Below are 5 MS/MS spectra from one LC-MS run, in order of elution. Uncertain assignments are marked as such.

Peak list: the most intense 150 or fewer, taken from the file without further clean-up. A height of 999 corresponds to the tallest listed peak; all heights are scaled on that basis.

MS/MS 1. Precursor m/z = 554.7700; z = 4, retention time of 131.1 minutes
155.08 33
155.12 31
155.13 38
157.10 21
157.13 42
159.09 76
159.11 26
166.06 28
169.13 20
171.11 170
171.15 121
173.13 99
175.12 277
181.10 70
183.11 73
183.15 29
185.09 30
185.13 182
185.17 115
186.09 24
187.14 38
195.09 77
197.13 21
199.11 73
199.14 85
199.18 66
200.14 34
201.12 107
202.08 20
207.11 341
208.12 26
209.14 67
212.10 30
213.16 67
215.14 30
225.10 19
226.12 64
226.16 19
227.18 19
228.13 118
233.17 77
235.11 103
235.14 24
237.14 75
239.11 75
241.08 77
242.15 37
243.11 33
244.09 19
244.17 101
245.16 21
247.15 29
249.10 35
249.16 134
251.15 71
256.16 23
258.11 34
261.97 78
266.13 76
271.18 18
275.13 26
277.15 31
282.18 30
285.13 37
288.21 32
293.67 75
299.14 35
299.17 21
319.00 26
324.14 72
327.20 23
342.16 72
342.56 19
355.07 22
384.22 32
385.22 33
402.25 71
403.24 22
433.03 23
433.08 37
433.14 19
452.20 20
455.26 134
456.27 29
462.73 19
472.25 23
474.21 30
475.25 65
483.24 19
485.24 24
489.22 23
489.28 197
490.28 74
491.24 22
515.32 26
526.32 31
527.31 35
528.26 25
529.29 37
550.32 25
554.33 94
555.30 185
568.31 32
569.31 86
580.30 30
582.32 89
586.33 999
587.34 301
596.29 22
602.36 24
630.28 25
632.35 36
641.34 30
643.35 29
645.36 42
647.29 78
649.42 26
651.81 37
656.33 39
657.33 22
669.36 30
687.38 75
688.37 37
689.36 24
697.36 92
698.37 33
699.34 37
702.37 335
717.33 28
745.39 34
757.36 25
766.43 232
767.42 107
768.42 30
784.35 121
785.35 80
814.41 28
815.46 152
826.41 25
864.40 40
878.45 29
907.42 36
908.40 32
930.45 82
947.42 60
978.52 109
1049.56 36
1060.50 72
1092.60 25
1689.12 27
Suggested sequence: SFFHQHYLGGQEPTPSNIR via the M+1 peak (confidence 0.80); SFFHQHYLGGQ(+0.98)EPTPSNIR (confidence 0.10)
The extra dalton could be deamidation or an isotope peak.
Precursor neutral mass: 2215.051 Da (M+1 peak)
Assigned peaks, taking the likeliest candidate: 175.12 [y1], 288.21 [y2], 402.25 [y3], 489.28 [y4], 586.33 [y5], 293.67 [y5++], 687.38 [y6], 235.11 [b2], 647.29 [b5], 784.35 [b6], 947.42 [b7], 474.21 [b7++], 1060.50 [b8], 651.81 [b11++], 907.42 [b16++], 271.18 [y2-NH3], 385.22 [y3-NH3], 472.25 [y4-NH3], 568.31 [y5-H2O], 569.31 [y5-NH3], 766.43 [y7-H2O], 207.11 [a2], 228.13 [int(LGG)], 243.11 [int(GGQ)], 299.14 [int(PSN)], 208.12 [a2 isotope], 490.28 [y4 isotope], 587.34 [y5 isotope], 785.35 [b6 isotope]

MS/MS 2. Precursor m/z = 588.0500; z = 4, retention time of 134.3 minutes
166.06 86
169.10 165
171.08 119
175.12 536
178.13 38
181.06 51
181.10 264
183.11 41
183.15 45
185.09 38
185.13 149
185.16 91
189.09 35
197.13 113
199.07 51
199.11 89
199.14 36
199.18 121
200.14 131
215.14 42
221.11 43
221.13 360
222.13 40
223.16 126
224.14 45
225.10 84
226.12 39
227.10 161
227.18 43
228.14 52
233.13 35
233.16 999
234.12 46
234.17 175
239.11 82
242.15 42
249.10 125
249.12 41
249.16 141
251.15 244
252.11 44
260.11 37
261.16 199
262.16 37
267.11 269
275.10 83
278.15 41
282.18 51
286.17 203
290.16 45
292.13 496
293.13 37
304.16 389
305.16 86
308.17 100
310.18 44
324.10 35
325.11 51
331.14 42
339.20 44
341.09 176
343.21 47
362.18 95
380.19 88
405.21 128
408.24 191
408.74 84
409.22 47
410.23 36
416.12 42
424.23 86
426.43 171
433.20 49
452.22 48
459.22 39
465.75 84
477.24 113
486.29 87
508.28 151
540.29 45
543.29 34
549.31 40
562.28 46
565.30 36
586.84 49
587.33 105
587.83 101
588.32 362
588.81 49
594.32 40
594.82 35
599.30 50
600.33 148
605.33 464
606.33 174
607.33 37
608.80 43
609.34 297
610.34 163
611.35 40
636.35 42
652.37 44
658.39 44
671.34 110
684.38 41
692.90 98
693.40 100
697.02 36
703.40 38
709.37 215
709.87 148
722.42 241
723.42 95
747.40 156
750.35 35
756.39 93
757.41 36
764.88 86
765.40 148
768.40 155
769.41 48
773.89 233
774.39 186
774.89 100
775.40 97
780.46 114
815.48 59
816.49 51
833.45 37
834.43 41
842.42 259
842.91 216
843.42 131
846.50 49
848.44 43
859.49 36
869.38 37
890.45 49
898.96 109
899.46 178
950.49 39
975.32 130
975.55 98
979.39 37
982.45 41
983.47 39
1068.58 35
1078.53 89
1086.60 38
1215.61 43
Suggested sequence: FLYQLHETEKEDLIREER via the M+1 peak (confidence 0.60); FLYQ(+0.98)LHETEKEDLIREER (confidence 0.30)
The extra dalton could be deamidation or an isotope peak.
Precursor neutral mass: 2348.171 Da (M+1 peak)
Assigned peaks, taking the likeliest candidate: 175.12 [y1], 304.16 [y2], 433.20 [y3], 815.48 [y6], 408.24 [y6++], 465.75 [y7++], 594.32 [y9++], 709.37 [y11++], 773.89 [y12++], 842.42 [y13++], 898.96 [y14++], 261.16 [b2], 424.23 [b3], 684.38 [y5-H2O], 764.88 [y12-H2O++], 890.45 [y14-NH3++], 1078.53 [b17-H2O++], 233.16 [a2], 362.18 [int(LHE-H2O)], 380.19 [int(LHE)], 405.21 [int(LYQ)], 234.17 [a2 isotope], 262.16 [b2 isotope], 305.16 [y2 isotope], 709.87 [y11++ isotope], 774.39 [y12++ isotope], 774.89 [y12++ 2nd isotope], 816.49 [y6 isotope], 899.46 [y14++ isotope]

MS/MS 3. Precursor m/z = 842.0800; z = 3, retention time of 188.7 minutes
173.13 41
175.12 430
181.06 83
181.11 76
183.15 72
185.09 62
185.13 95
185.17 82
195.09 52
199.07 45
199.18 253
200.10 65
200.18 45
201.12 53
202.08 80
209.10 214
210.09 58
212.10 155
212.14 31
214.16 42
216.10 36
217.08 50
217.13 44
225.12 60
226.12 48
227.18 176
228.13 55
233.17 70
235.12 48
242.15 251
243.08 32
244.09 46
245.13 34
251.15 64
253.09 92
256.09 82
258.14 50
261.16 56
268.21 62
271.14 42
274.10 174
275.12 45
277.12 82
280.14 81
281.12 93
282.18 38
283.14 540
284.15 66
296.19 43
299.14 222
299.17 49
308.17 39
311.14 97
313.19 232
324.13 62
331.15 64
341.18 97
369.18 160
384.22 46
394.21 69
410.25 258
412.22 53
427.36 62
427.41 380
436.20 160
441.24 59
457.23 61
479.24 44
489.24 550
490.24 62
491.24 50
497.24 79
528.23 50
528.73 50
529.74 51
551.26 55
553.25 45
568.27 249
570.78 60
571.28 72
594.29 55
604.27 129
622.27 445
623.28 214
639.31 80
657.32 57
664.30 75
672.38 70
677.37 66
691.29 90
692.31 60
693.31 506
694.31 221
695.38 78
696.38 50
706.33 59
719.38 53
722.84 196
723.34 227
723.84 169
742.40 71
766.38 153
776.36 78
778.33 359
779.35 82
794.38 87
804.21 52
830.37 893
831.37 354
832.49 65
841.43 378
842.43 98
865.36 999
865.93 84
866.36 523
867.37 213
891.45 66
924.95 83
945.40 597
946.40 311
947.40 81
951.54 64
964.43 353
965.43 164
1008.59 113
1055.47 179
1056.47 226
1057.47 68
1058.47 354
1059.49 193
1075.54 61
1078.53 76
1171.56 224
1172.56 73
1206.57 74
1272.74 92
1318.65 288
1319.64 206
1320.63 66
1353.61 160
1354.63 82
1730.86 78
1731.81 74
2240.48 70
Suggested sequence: ESGLQAAHPNSIFLIDHAWTC(+57.02)R via the M+1 peak (confidence 0.80); ESGLQAAHPN(+0.98)SIFLIDHAWTC(+57.02)R (confidence 0.10)
The extra dalton could be deamidation or an isotope peak.
Precursor neutral mass: 2523.218 Da (M+1 peak)
Assigned peaks, taking the likeliest candidate: 175.12 [y1], 436.20 [y3], 622.27 [y4], 693.31 [y5], 830.37 [y6], 945.40 [y7], 1058.47 [y8], 529.74 [y8++], 1171.56 [y9], 1318.65 [y10], 217.08 [b2], 274.10 [b3], 657.32 [b7], 794.38 [b8], 891.45 [b9], 210.09 [y3-NH3++], 604.27 [y4-H2O], 924.95 [y15-H2O++], 199.07 [b2-H2O], 256.09 [b3-H2O], 369.18 [b4-H2O], 497.24 [b5-H2O], 568.27 [b6-H2O], 639.31 [b7-H2O], 776.36 [b8-H2O], 594.29 [b12-H2O++], 766.38 [a8], 258.14 [int(SGL)], 271.14 [int(QAA)], 280.14 [int(AAH)], 281.12 [int(PNS-H2O)], 299.14 [int(PNS)], 299.17 [int(GLQ)], 313.19 [int(LQA)], 324.13 [int(DHA)], 384.22 [int(LQAA)], 412.22 [int(PNSI)], 623.28 [y4 isotope], 694.31 [y5 isotope], 831.37 [y6 isotope], 946.40 [y7 isotope], 947.40 [y7 2nd isotope], 1172.56 [y9 isotope], 1319.64 [y10 isotope]

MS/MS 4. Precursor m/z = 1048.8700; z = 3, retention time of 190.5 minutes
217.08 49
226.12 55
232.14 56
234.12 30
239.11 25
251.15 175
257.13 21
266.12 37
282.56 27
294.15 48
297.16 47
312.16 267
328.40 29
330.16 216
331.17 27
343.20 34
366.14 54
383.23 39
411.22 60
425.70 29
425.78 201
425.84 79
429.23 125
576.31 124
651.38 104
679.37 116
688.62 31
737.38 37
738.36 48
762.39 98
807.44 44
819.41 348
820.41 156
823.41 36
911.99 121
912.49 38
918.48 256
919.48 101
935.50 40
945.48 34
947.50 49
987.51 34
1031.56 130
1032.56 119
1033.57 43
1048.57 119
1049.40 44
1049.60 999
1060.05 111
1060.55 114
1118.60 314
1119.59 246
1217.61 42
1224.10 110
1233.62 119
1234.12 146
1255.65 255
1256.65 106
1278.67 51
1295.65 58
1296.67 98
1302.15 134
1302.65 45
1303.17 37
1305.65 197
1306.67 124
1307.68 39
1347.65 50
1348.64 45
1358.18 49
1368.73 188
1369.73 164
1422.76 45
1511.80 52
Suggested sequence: ESIVLHGATLQ(+0.98)EHTC(+57.02)VLHSIVGWGSTVGR (confidence 0.85); ESIVLHGATLQEHTC(+57.02)VLHSIVGWGSTVGR via the M+1 peak (confidence 0.15)
The extra dalton could be deamidation or an isotope peak.
Share of listed intensity explained: 56%
Precursor neutral mass: 3143.588 Da
Assigned peaks, taking the likeliest candidate: 232.14 [y2], 576.31 [y6], 762.39 [y7], 819.41 [y8], 918.48 [y9], 1031.56 [y10], 1118.60 [y11], 1255.65 [y12], 1368.73 [y13], 1233.62 [y23++], 1302.15 [y24++], 217.08 [b2], 330.16 [b3], 429.23 [b4], 679.37 [b6], 807.44 [b8], 945.48 [b17++], 312.16 [b3-H2O], 411.22 [b4-H2O], 651.38 [a6], 239.11 [int(HT)], 251.15 [int(LH)], 266.12 [int(HGA)], 343.20 [int(GATL)], 331.17 [b3 isotope], 820.41 [y8 isotope], 919.48 [y9 isotope], 1032.56 [y10 isotope], 1033.57 [y10 2nd isotope], 1119.59 [y11 isotope], 1234.12 [y23++ isotope], 1256.65 [y12 isotope], 1302.65 [y24++ isotope], 1369.73 [y13 isotope]

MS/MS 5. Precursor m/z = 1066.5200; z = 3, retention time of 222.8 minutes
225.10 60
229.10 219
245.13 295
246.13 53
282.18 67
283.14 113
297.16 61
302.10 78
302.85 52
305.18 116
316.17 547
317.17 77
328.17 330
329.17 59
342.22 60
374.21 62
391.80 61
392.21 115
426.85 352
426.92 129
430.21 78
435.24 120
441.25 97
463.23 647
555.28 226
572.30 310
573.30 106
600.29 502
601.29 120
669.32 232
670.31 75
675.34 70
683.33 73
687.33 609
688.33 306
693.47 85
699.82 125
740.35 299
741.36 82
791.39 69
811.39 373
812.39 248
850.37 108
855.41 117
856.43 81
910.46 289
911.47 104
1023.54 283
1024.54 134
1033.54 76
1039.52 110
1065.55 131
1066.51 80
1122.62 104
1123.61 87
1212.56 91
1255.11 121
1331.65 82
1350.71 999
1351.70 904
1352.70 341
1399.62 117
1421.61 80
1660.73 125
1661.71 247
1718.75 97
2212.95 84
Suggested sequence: (+42.01)-FGAFHSPALEDADFDGKPMVLVAGQYSTGK (confidence 0.90)
Share of listed intensity explained: 35%
Precursor neutral mass: 3196.538 Da
Assigned peaks: 305.18 [y3], 392.21 [y4], 555.28 [y5], 683.33 [y6], 740.35 [y7], 811.39 [y8], 910.46 [y9], 1023.54 [y10], 1122.62 [y11], 1350.71 [y13], 1255.11 [y24++], 229.10 [b2-H2O], 1066.51 [precursor+++], 282.18 [int(PAL)], 302.10 [int(DAD)], 328.17 [int(PMV)], 441.25 [int(PMVL)], 329.17 [int(PMV) isotope], 741.36 [y7 isotope], 812.39 [y8 isotope], 1024.54 [y10 isotope], 1123.61 [y11 isotope]

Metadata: The sample was obtained from Homo sapiens. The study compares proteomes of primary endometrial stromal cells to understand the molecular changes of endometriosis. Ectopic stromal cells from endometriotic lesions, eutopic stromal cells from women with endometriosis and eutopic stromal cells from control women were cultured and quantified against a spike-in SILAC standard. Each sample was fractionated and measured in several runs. Conditions of this sample: material: eutopic endometrial stromal cells; method: SILAC spike-in standard, Q Exactive LC-MS/MS. Digestion of the proteins employed trypsin. MS/MS fragmentation: HCD.